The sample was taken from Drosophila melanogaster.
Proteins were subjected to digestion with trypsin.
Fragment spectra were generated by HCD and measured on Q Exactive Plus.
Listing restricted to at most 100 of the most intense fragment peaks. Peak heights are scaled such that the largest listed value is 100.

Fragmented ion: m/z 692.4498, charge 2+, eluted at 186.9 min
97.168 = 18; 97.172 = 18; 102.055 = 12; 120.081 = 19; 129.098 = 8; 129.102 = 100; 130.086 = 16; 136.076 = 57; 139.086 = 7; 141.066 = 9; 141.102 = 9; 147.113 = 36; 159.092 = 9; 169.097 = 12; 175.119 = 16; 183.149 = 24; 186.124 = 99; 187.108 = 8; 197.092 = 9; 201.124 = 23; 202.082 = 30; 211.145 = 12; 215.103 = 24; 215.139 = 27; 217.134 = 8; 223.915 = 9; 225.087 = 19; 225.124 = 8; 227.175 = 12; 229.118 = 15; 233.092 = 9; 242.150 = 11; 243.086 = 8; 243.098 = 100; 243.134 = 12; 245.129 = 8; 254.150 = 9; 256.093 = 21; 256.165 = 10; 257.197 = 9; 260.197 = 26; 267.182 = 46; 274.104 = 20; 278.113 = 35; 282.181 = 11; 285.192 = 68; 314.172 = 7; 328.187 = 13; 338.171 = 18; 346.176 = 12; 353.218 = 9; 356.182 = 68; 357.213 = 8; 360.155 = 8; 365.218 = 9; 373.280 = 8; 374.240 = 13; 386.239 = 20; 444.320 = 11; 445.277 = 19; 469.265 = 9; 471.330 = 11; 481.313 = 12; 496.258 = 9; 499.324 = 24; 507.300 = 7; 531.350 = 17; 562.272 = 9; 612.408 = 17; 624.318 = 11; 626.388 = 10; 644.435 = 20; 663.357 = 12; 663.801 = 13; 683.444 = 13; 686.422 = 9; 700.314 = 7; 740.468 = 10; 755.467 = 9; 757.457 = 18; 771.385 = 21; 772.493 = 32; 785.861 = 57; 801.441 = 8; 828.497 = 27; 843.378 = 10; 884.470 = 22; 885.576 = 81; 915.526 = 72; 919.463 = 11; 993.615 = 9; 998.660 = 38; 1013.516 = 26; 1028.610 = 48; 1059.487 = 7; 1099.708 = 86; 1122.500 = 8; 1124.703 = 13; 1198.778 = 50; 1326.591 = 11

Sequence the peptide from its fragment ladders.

The uncharged mass of the precursor at m/z 692.4498 (2+) is 1382.885 Da.

Start at 19.018 (water plus a proton) and follow the y series from the C-terminus:
y1 147.113: +128.095 = K
y2 260.197: +113.084 = L/I
y3 373.280: +113.083 = L/I
y4 444.320: +71.040 = A
y5 531.350: +87.030 = S
y6 644.435: +113.085 = L/I
y7 772.493: +128.058 = Q
y8 885.576: +113.083 = L/I
y9 998.660: +113.084 = L/I
y10 1099.708: +101.048 = T
y11 1198.778: +99.070 = V
What is left from the last y ion to MH+: 185.11 = a gap (could be G + K, in either order)

b series read N-terminus first; origin at a proton (1.007):
b2 186.124: +185.117 = a gap (could be G + K, in either order)
b3 285.192: +99.068 = V
b4 386.239: +101.047 = T
b5 499.324: +113.085 = L/I
b6 612.408: +113.084 = L/I
b7 740.468: +128.060 = Q
b 1124.703: +384.235 = a gap of unknown composition
Remaining mass between the last b ion and MH+ - H2O: 241.18 = a gap (could be K + L/I, in either order)

What the steps support is <185.117>VTLLQLSALLK; they leave the rest open. L = Leu or Ile.

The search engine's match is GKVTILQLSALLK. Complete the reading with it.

185.117 = GK (calculated 185.116)
The whole peptide comes to 1382.886 Da, against 1382.885 measured.

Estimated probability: 99%
Annotated peaks:
129.10 → y1-H2O
130.09 → y1-NH3
147.11 → y1
169.10 → b2-NH3
186.12 → b2
257.20 → a3
260.20 → y2
267.18 → b3-H2O
285.19 → b3
373.28 → y3
386.24 → b4
444.32 → y4
471.33 → a5
481.31 → b5-H2O
499.32 → b5
531.35 → y5
612.41 → b6
644.44 → y6
683.44 → prec-H2O(2+)
740.47 → b7
755.47 → y7-NH3
772.49 → y7
885.58 → y8
993.62 → b10-H2O
998.66 → y9
1099.71 → y10
1124.70 → b11
1198.78 → y11
Likely interfering peptide: GTDVELFQFMAK, 2+, precursor 693.34. Ions: b3 274.10, y4 496.26, y5 624.32, y6 771.39, y7 884.47, y8 1013.52